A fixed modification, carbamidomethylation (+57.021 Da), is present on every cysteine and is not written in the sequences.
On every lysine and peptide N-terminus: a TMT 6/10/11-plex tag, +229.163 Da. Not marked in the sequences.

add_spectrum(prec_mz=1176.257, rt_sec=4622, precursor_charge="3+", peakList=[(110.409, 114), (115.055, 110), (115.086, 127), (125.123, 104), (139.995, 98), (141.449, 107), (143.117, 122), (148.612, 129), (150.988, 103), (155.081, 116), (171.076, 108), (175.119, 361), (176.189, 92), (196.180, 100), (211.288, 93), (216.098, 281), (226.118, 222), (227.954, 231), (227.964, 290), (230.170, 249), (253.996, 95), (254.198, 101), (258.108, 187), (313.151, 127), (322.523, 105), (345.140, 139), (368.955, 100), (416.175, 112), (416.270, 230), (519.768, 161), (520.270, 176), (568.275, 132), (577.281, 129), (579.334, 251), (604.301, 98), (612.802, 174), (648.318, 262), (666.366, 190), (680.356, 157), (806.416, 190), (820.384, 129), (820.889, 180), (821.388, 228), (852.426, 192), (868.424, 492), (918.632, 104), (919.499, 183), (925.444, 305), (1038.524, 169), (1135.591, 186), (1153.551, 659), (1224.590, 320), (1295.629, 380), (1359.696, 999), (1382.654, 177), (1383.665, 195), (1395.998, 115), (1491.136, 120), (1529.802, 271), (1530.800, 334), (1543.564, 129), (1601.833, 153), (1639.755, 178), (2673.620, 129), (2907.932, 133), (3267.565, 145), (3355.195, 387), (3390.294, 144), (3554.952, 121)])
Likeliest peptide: SVYSSDGLDAASQEVSTAGLPQSQIQFNEIR - very high
Modified residues: only the fixed ones | Elemental formula: C148[13C]4H241N40[15N]O55 | Monoisotopic mass: 3525.7426 Da | Share of listed intensity explained: 54% | Backbone bonds with an ion: 16 of 30 | Source protein: Short stop, isoform H (shot, A1Z9J3) | Taxon: Drosophila melanogaster | Neutral mass: 3525.749 Da | Residues the ladder does not order: S1-V2, S5-D6, Q13-E14, V15-A18, G19-L20, P21-Q24, Q26-I30
Ions assigned: y1 175.12 | y6 806.42 | y7 919.50 | y11 1359.70 | y11++ 680.36 | y13 1529.80 | b2 416.27 | b3 579.33 | b4 666.37 | b6 868.42 | b7 925.44 | b8 1038.52 | b9 1153.55 | b10 1224.59 | b11 1295.63 | b12 1382.65 | b14 1639.76 | int SQ 216.10 | int PQ 226.12 | int QE 258.11 | int PQS 313.15 | int SQE 345.14 | int ASQE 416.18 | intact tag 230.17 | b12 isotope 1383.67 | y13 isotope 1530.80

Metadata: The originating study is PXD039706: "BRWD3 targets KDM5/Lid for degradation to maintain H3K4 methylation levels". The biological source of the sample is Drosophila melanogaster. 18-24 h embryos lysed in NP40 buffer; anti-HA magnetic bead IP; methanol/chloroform precipitation, trypsin digestion, TMT10plex labelling, pooled; MudPIT (C18/SCX) nanoLC-MS/MS with data-dependent HCD on Orbitrap. Sample details: material: embryos; time: 18-24 h after egg laying; extract: anti-HA immunoprecipitation; mixed conditions: BRWD3-HA IP and Oregon-R control IP, 3 replicates each. Enzyme: trypsin. These are HCD spectra acquired on Orbitrap Fusion.